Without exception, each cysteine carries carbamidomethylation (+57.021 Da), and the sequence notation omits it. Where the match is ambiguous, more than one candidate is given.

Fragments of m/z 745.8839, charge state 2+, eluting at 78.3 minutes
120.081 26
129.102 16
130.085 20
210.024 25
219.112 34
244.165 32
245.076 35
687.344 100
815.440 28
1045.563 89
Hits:
  FATENLKPVCSPK | very likely, 90%
Matched intensity: 63%
From protein: Thioredoxin domain-containing protein (THAPSDRAFT_28842, B8C4S9)
Position in protein: 67-79
Explained peaks: Imm-F at 120.081, y1-H2O at 129.102, y1-NH3 at 130.085, b2 at 219.112, y2 at 244.165, y6 at 687.344, y7 at 815.440

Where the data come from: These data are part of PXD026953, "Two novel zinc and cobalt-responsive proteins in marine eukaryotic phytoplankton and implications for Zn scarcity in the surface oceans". Conditions of this sample: organism: Thalassiosira pseudonana; strain: CCMP1335; material: whole cells; treatment: zinc added (no cobalt); time: log phase; medium: EDTA-buffered trace metal seawater medium. Proteins were proteolysed with trypsin. The peptides were measured on Q Exactive.